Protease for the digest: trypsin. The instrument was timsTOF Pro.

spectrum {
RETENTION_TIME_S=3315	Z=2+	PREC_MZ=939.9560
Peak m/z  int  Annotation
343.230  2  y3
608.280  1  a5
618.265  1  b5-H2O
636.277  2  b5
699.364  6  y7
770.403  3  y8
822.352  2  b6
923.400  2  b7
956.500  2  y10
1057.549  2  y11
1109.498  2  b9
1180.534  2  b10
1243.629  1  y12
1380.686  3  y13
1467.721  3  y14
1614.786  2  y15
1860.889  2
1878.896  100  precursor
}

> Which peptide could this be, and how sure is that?
1) TYFSHWTSVAPGSDPVK, 99%

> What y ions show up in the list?
y3, y7, y8, y10, y11, y12, y13, y14 and y15.

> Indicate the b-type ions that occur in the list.
b5, b6, b7, b9 and b10.

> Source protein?
Hemoglobin subunit alpha-4 (HBA4, C0H789, Salmo salar), residues 42 to 58.

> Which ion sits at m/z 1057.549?
m/z 1057.549 is due to y11, that is, the last 11 residues (TSVAPGSDPVK), charge 1+.